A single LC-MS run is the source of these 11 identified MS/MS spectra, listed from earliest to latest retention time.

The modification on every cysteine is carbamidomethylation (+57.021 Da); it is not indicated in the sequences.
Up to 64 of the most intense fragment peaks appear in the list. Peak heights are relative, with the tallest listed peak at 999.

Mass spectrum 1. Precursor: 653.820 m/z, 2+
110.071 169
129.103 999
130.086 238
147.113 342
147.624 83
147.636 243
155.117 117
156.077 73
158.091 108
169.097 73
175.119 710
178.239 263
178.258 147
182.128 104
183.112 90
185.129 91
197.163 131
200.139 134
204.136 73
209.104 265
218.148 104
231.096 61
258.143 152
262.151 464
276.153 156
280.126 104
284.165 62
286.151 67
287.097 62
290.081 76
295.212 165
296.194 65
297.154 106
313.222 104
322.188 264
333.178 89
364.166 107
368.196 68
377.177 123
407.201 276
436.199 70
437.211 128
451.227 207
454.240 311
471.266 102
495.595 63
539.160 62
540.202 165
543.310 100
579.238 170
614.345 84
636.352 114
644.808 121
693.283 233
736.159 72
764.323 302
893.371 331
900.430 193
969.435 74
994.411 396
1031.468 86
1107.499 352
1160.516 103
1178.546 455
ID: KALTEANGDMEK
Estimated confidence: 99%
Modified residues: none
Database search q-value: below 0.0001
Source protein: Elongation factor Ts (tsf, Q2RJP2)
Protein positions: 23-34
Annotation: {"y(1)": 147.113, "y(2)": 276.153, "y(3)": 407.201, "y(5)": 579.238, "y(6)": 693.283, "y(7)": 764.323, "y(8)": 893.371, "y(9)": 994.411, "y(10)": 1107.499, "y(11)": 1178.546, "b(2)": 200.139, "b(3)": 313.222, "b(5)": 543.310, "b(6)": 614.345, "b(9)": 900.430, "b(10)": 1031.468, "b(11)": 1160.516, "y(1)-H2O": 129.103, "y(1)-NH3": 130.086, "y(2)-H2O": 258.143, "b(2)-H2O": 182.128, "b(2)-NH3": 183.112, "b(3)-H2O": 295.212, "b(3)-NH3": 296.194, "parent-H2O^2+": 644.808, "internal-AL": 185.129, "internal-TE": 231.096, "internal-NGD": 287.097}

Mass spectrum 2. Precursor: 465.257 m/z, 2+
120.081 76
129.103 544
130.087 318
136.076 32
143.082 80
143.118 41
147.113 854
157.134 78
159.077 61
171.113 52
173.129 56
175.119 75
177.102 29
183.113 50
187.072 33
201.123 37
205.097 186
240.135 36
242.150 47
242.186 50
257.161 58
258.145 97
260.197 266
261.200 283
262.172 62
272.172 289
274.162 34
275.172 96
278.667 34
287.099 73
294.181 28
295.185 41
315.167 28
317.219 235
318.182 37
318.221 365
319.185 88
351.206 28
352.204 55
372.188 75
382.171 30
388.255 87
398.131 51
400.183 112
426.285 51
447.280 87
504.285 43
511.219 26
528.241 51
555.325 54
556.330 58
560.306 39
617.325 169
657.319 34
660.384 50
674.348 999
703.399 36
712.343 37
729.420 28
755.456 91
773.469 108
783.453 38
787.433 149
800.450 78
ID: AAIGGGDLQK
Estimated confidence: 99%
Modified residues: none
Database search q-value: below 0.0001
Annotation: {"y(1)": 147.113, "y(2)": 275.172, "y(3)": 388.255, "y(5)": 560.306, "y(6)": 617.325, "y(7)": 674.348, "y(8)": 787.433, "b(2)": 143.082, "y(1)-H2O": 129.103, "y(1)-NH3": 130.087, "y(2)-H2O": 257.161, "y(2)-NH3": 258.145, "y(7)-NH3": 657.319, "internal-AIG": 242.150, "internal-GGGD": 287.099}

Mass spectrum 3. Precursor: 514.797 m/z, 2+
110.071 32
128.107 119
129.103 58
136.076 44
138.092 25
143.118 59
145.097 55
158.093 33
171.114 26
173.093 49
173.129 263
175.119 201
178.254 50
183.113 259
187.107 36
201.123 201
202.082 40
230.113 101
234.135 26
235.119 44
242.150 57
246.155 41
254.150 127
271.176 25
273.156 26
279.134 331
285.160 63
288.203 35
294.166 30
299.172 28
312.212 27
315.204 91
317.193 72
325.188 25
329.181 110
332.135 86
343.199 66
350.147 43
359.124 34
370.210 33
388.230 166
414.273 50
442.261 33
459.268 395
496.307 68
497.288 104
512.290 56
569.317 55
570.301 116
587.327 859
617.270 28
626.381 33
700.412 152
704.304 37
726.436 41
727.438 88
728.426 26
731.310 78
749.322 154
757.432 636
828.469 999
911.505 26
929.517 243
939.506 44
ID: VTAGIQAAAAR
Estimated confidence: 99%
Modified residues: none
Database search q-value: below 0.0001
Source protein: Arginine biosynthesis bifunctional protein ArgJ (argJ, Q2RG63)
Protein positions: 128-138
Annotation: {"y(1)": 175.119, "y(2)": 246.155, "y(3)": 317.193, "y(4)": 388.230, "y(5)": 459.268, "y(6)": 587.327, "y(6)^2+": 294.166, "y(7)": 700.412, "y(8)": 757.432, "y(9)": 828.469, "y(10)": 929.517, "b(2)": 201.123, "b(4)": 329.181, "y(1)-NH3": 158.093, "y(6)-NH3": 570.301, "y(10)-H2O": 911.505, "b(2)-H2O": 183.113, "b(3)-H2O": 254.150, "a(2)": 173.129, "internal-GI-CO": 143.118, "internal-TA-CO": 145.097, "internal-GI": 171.114, "internal-TA": 173.093, "internal-TAG": 230.113, "internal-IQ": 242.150, "internal-GIQ": 299.172, "internal-TAGI": 343.199, "internal-AGIQ": 370.210}

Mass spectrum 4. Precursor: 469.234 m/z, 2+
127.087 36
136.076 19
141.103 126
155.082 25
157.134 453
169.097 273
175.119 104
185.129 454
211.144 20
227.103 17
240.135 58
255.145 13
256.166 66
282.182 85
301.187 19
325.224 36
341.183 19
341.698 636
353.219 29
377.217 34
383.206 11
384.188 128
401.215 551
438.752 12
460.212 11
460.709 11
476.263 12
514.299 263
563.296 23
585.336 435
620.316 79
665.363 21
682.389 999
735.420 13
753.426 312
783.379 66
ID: GPYGSGFPR
Estimated confidence: 90%
Modified residues: none
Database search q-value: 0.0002
Annotation: {"y(1)": 175.119, "y(4)": 476.263, "y(5)": 563.296, "y(6)": 620.316, "y(7)": 783.379, "b(2)": 155.082, "y(2)-NH3": 255.145, "a(2)": 127.087, "imm. Y": 136.076}
Further peaks fit a co-eluting peptide: ALAPAIPER [z=2] - b(2) 185.129, b(3) 256.166, b(4) 353.219, y(3) 401.215, y(4) 514.299, y(5) 585.336, y(6) 682.389, y(7) 753.426

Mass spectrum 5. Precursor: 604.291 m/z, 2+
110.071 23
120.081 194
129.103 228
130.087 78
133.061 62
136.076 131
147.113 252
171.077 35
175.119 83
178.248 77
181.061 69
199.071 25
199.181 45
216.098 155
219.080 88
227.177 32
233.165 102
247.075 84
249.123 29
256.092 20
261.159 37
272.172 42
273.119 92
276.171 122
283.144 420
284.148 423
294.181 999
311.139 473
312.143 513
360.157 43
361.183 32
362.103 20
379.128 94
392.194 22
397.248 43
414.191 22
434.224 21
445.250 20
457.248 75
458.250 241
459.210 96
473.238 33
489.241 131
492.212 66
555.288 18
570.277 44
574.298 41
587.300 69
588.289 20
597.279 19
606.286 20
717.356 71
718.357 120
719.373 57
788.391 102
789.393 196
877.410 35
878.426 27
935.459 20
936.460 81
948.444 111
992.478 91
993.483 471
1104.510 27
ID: SQGFALDQGER
Estimated confidence: 90%
Modified residues: none
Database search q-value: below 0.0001
Annotation: {"y(1)": 175.119, "y(3)": 361.183, "y(4)": 489.241, "y(6)": 717.356, "y(7)": 788.391, "y(8)": 935.459, "y(9)": 992.478, "b(2)": 216.098, "b(3)": 273.119, "b(2)-NH3": 199.071, "b(3)-NH3": 256.092, "imm. F": 120.081}

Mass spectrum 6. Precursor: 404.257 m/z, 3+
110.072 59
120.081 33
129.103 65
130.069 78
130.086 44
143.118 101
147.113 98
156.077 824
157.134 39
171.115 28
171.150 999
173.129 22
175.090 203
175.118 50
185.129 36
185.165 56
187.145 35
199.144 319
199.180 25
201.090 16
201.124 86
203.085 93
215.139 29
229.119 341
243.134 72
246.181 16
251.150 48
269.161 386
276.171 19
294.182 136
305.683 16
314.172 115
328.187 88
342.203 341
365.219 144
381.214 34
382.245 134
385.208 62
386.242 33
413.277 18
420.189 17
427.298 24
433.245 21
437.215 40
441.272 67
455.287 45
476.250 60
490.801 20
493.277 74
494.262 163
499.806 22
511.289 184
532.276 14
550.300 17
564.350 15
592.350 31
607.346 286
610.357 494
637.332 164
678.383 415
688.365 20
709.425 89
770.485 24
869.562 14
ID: LVEVLRPLGSK
Estimated confidence: 90%
Modified residues: none
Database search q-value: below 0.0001
Annotation: {"y(1)": 147.113, "y(5)^2+": 251.150, "y(7)": 770.485, "y(8)": 869.562, "y(9)^2+": 499.806, "b(3)": 342.203, "b(4)": 441.272, "y(1)-H2O": 129.103, "y(1)-NH3": 130.086, "y(4)-H2O": 386.242, "y(9)-H2O^2+": 490.801, "a(2)": 185.165, "a(4)": 413.277}
Further peaks fit a co-eluting peptide: VVVEIIH [z=2] - y(1) 156.077, b(2) 199.144, y(2) 269.161, y(3) 382.245, y(4) 511.289, y(5) 610.357, y(6) 709.425

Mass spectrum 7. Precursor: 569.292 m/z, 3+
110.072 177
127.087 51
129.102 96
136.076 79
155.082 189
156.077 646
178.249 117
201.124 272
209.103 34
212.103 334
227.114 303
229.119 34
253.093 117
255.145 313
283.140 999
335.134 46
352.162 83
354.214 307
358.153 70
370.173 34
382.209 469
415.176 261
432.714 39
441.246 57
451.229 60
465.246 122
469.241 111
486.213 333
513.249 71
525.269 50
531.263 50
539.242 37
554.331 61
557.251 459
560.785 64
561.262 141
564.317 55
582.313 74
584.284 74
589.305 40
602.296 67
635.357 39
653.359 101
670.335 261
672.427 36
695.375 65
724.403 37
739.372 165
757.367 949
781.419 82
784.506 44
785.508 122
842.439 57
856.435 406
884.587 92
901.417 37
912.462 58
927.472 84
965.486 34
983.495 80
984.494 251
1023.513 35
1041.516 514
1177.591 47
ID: DLGDKPTHFLSYGQK
Estimated confidence: 90%
Modified residues: none
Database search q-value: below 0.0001
Annotation: {"y(6)": 695.375, "y(7)": 842.439, "y(10)": 1177.591, "y(10)^2+": 589.305, "y(11)^2+": 653.359, "y(13)^2+": 739.372, "b(2)": 229.119, "b(8)^2+": 432.714, "y(1)-H2O": 129.102, "a(2)": 201.124, "imm. H": 110.072, "imm. Y": 136.076}

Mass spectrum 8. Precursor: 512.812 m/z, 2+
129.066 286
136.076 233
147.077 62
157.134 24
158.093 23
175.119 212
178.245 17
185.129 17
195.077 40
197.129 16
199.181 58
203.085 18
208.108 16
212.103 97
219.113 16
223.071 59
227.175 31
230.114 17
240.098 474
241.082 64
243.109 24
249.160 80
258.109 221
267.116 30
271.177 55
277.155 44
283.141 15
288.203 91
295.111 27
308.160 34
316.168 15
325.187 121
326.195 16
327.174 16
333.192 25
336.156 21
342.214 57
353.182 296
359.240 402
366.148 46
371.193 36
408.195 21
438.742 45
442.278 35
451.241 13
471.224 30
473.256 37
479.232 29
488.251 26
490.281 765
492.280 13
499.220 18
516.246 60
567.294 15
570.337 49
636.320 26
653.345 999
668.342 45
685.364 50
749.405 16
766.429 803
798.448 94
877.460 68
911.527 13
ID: LLLDQPGIR
Estimated confidence: 90%
Modified residues: none
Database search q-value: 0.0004
Annotation: {"y(1)": 175.119, "y(2)": 288.203, "y(4)": 442.278, "y(5)": 570.337, "y(6)": 685.364, "y(7)": 798.448, "y(8)": 911.527, "b(2)": 227.175, "y(1)-NH3": 158.093, "y(2)-NH3": 271.177, "y(5)-NH3^2+": 277.155, "y(6)-NH3": 668.342, "a(2)": 199.181}
Further peaks fit a co-eluting peptide: EQLYMAIR [z=2] - b(2) 258.109, y(3) 359.240, b(3) 371.193, y(4) 490.281, y(5) 653.345, y(6) 766.429

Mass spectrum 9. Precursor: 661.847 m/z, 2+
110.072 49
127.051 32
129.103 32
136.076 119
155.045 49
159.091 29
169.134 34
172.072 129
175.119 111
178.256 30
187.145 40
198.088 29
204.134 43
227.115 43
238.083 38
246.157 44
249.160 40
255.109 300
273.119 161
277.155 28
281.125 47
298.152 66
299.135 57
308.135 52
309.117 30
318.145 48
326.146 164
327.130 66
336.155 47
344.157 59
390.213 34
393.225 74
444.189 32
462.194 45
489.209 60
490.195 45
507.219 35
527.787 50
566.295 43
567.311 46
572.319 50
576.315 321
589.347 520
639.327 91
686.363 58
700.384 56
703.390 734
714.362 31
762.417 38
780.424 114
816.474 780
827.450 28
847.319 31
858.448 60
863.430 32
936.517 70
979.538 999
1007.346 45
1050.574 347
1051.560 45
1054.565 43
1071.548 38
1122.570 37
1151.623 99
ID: GNTAYINPVFAR
Estimated confidence: 99%
Modified residues: none
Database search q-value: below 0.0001
Annotation: {"y(1)": 175.119, "y(2)": 246.157, "y(3)": 393.225, "y(5)": 589.347, "y(6)": 703.390, "y(7)": 816.474, "y(8)": 979.538, "y(9)": 1050.574, "y(10)": 1151.623, "y(10)^2+": 576.315, "b(2)": 172.072, "b(3)": 273.119, "b(4)": 344.157, "b(5)": 507.219, "y(5)-NH3": 572.319, "y(6)-NH3": 686.363, "y(10)-H2O^2+": 567.311, "b(2)-NH3": 155.045, "b(3)-H2O": 255.109, "b(4)-H2O": 326.146, "b(4)-NH3": 327.130, "b(5)-H2O": 489.209, "b(5)-NH3": 490.195, "internal-YI-CO": 249.160, "internal-YI": 277.155, "internal-TAY-H2O": 318.145, "internal-TAY": 336.155, "imm. Y": 136.076}

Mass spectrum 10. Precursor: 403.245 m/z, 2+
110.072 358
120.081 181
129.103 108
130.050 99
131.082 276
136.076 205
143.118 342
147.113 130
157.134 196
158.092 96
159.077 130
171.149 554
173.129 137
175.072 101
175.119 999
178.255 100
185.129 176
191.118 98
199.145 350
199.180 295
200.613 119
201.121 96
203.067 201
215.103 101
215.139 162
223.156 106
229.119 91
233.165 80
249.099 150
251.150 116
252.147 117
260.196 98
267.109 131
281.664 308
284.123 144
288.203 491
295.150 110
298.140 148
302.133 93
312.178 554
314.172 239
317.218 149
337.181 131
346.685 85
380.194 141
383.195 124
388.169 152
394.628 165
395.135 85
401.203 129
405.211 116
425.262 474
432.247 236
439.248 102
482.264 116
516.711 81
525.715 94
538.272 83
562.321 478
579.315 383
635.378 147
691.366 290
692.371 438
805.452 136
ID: GIVEFLK
Estimated confidence: 90%
Modified residues: none
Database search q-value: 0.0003
Source protein: Uncharacterized protein (Moth_0338, Q2RLL7)
Protein positions: 4-10
Annotation: {"y(1)": 147.113, "y(2)": 260.196, "y(5)": 635.378, "y(1)-H2O": 129.103, "a(2)": 143.118, "imm. F": 120.081}
Further peaks fit a co-eluting peptide: VVDSLESALEHIHR [z=4] - y(1) 175.119, b(2) 199.145, y(2) 312.178, b(3) 314.172, b(4) 401.203, y(3) 425.262, y(4) 562.321, y(5) 691.366

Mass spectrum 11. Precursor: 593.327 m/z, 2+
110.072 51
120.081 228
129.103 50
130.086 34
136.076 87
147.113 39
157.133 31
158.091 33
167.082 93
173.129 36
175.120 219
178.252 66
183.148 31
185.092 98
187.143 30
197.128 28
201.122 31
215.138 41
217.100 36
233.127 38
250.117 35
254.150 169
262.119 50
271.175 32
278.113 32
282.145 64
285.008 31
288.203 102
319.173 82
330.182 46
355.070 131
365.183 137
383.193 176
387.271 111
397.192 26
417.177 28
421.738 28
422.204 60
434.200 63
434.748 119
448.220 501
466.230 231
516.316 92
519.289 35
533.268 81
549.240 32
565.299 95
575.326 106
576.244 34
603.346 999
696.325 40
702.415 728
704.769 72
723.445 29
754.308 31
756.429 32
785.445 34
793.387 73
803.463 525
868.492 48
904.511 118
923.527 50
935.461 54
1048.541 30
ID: [Gln->pyro-Glu]-QGITTVSEVLR
Estimated confidence: 99%
Modified residues: cyclisation to pyroglutamate on the N-terminus
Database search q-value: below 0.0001
Annotation: {"y(1)": 175.120, "y(2)": 288.203, "y(3)": 387.271, "y(4)": 516.316, "y(5)": 603.346, "y(6)": 702.415, "y(7)": 803.463, "y(8)": 904.511, "b(3)": 282.145, "b(4)": 383.193, "y(1)-NH3": 158.091, "y(2)-NH3": 271.175, "y(7)-H2O": 785.445, "b(4)-H2O": 365.183, "b(5)-H2O": 466.230, "b(6)-H2O": 565.299, "a(3)": 254.150, "internal-TV-CO": 173.129, "internal-IT-CO": 187.143, "internal-IT-H2O": 197.128, "internal-TV": 201.122, "internal-IT": 215.138}

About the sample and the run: The sample was obtained from Moorella thermoacetica ATCC 39073. Proteomics of the Moorella thermoacetica-CdS photosynthetic biohybrid system, aiming to clarify electron transport, CO2 fixation and energy production. Conditions of this sample: strain: ATCC 39073. The enzyme used for digestion was trypsin. The fragmentation method was HCD, and the measurements were made on Orbitrap Fusion Lumos.